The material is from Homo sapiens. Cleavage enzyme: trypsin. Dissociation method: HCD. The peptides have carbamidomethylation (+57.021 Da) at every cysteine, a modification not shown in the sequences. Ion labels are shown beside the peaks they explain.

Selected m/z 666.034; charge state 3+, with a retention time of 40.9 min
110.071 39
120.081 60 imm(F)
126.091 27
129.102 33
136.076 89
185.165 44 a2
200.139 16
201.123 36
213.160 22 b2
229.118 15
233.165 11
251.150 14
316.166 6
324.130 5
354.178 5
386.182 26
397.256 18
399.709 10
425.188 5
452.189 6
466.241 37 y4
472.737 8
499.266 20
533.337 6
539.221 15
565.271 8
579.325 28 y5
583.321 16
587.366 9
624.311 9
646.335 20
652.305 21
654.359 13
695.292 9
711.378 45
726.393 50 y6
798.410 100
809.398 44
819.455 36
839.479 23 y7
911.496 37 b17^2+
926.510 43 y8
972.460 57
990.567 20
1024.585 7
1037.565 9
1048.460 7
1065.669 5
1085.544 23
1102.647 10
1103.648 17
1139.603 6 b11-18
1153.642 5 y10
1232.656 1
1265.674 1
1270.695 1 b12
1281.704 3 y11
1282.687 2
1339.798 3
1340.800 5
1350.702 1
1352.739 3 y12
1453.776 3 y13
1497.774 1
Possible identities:
1. VLDSKTAQNLSIFLGSFR - secure, 99%
Chemical formula: C90H146N24O27
Share of listed intensity explained: 28%
Stretches of unproven order: V1-L2, D3-K5, N9-L10, G15-F17